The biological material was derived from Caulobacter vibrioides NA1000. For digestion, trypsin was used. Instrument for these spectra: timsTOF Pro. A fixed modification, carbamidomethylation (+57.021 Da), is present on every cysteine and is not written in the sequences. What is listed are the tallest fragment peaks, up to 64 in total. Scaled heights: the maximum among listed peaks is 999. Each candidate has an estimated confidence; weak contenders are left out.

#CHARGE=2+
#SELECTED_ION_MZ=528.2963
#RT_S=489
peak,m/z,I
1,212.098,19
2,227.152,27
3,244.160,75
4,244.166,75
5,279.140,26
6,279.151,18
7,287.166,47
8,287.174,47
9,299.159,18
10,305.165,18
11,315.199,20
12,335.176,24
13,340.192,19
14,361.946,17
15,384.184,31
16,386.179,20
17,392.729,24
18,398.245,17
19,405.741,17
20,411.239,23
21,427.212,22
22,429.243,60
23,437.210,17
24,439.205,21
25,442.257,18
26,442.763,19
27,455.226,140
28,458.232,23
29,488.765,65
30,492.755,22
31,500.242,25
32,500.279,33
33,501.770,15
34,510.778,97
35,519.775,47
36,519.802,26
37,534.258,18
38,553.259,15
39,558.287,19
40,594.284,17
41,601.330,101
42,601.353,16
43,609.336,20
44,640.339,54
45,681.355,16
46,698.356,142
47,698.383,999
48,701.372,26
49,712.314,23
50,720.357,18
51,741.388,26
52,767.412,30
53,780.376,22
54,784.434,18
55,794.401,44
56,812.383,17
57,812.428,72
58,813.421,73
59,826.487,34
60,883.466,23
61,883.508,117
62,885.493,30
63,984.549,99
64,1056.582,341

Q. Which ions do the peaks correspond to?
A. y2 = 244.166, y3 = 315.199, y4 = 429.243, y5 = 500.279, y6 = 601.330, y7 = 698.383, y8 = 826.487, y9 = 883.508, y9^2 = 442.257, y10 = 984.549, b8 = 741.388, b9 = 812.428, y7-NH3 = 681.355, b4-H2O = 340.192, b7-H2O = 609.336, b9-H2O = 794.401, a9 = 784.434, precursor-NH3^2 = 519.775, internal-TGK = 287.174, internal-PTANA = 455.226

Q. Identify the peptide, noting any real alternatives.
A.
1. ATGKPTANAPK 0.99

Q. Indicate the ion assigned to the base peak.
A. The annotation at m/z 698.383 is y7, which stands for the last 7 residues (PTANAPK), charge 1+.

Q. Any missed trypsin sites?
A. No missed cleavages.

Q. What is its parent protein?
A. TolA protein (tolA, A0A0H3CD06), residues 140 to 150.